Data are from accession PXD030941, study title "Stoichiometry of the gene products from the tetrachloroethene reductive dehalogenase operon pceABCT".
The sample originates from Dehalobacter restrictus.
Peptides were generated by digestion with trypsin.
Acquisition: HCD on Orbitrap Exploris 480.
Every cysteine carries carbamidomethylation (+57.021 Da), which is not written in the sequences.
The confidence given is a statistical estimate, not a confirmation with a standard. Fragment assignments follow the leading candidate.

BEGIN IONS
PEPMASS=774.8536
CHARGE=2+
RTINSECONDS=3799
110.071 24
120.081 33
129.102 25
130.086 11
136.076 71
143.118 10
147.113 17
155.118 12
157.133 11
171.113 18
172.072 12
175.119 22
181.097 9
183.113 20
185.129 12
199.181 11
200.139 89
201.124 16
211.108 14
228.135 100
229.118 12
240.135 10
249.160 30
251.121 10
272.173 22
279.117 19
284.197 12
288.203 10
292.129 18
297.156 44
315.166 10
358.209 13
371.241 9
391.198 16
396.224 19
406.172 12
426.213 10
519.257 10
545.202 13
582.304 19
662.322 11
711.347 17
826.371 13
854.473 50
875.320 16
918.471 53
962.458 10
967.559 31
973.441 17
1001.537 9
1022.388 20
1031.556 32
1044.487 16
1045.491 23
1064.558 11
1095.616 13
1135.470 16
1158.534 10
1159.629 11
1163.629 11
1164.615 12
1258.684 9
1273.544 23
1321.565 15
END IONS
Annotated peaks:
- 545.202: y4+
- 875.320: y7+ +SEN
- 1022.388: y8+ +F
- 1135.470: y9+ +L
- 1321.565: y11+ +SV
- 228.135: b2+ +NL
- 315.166: b3+ +S
- 211.108: b2-NH3+
- 297.156: b3-H2O+
- 396.224: b4-H2O+
- 200.139: a2+
- 110.071: imm H
- 120.081: imm F
Rank 1: NLSVLFSENHEEM
Estimated probability: 0.99
Modifications: none
Precursor mass error: +0.0 ppm
Intensity explained: 32%
Cleavages seen: 6 of 12
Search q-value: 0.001
Protein match: GTP cyclohydrolase 1 (folE, A0A857DJC2)
Location: 54-66
Precursor neutral mass: 1547.693 Da
Cleavage: one end was not made by the enzyme
Residues whose order the peaks leave open: N1-L2, S7-N9, H10-M13